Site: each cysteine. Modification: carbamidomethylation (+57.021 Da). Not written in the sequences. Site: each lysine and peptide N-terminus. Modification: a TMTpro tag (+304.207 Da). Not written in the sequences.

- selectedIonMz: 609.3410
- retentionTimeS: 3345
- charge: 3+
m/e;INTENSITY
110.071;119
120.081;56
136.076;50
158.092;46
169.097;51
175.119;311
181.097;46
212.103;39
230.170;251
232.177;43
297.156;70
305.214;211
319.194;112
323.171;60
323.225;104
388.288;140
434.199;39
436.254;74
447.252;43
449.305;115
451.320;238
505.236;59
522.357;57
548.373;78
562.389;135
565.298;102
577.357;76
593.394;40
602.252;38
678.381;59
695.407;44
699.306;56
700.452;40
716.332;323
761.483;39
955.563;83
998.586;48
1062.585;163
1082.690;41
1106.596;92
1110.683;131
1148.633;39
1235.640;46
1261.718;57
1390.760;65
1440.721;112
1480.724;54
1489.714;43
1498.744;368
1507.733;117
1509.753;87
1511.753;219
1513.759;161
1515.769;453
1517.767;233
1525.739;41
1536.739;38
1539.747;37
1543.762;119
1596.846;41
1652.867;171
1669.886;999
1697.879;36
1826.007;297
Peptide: MELKPNAGSDR
Assignment confidence: 99%
Calculated mass: 1825.0013 Da; Share of listed intensity explained: 25%; Observed mass: 1825.001 Da; Termini: one end was not made by the enzyme; Order taken from the database: P5-N6, G8-D10
Annotation: [(158.092, "y1-NH3"), (175.119, "y1"), (305.214, "cleaved tag"), (434.199, "y4"), (436.254, "b1"), (505.236, "y5"), (565.298, "b2"), (602.252, "y6-NH3"), (678.381, "b3"), (699.306, "y7-NH3"), (716.332, "y7"), (1082.690, "a4"), (1110.683, "b4"), (1148.633, "y8"), (1261.718, "y9"), (1390.760, "y10"), (1826.007, "precursor")]

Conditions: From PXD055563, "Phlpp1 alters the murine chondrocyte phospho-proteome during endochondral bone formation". The sample is from Mus musculus. Experimental condition: material: chondrocytes; extract: total protein (unenriched); fraction: 09. The peptides result from digestion with trypsin. Recorded on Orbitrap Fusion Lumos.